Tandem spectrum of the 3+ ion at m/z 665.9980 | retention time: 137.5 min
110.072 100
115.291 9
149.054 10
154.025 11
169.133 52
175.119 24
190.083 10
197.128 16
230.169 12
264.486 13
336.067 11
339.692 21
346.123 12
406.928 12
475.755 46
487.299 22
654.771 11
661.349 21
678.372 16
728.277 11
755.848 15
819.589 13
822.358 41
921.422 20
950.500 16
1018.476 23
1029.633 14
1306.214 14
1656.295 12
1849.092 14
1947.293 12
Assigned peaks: 110.07 [immonium H], 169.13 [PV-CO internal], 822.36 [y7], 175.12 [y1], 1018.48 [y9], 487.30 [y4], 661.35 [b3-NH3], 339.69 [b3++], 921.42 [y8], 678.37 [b3], 197.13 [PV internal], 346.12 [PVC[Methylthio] internal], 230.17 [tag ion], 336.07 [C[Methylthio]AD internal]
ID: [TMT6plex]-RYEYHPVC[Methylthio]ADLQAR 0.90
Elemental formula: C84[13C]4H135N24[15N]O24S2; Error: +3.2 ppm; Intensity explained: 62%; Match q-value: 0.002; Species: Oryctolagus cuniculus

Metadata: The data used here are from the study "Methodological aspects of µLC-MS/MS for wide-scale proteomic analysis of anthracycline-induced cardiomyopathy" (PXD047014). The origin of the sample is Oryctolagus cuniculus. The study tests whether microflow LC-MS/MS can replace nanoflow LC-MS/MS for deep TMT-based proteomics, applied to rabbit left ventricular myocardium from severe daunorubicin-induced cardiomyopathy. Three daunorubicin-treated and three saline control rabbits were TMT-labelled, pooled, and analysed after 1D or 2D (high-pH fractionation) separation. Sample conditions: strain: New Zealand White; material: left ventricular myocardium; tmt channels: daunorubicin-treated and saline control, 3 animals each. The sample was digested using trypsin. The peptide ions were fragmented by HCD; the mass spectrometer was Q Exactive.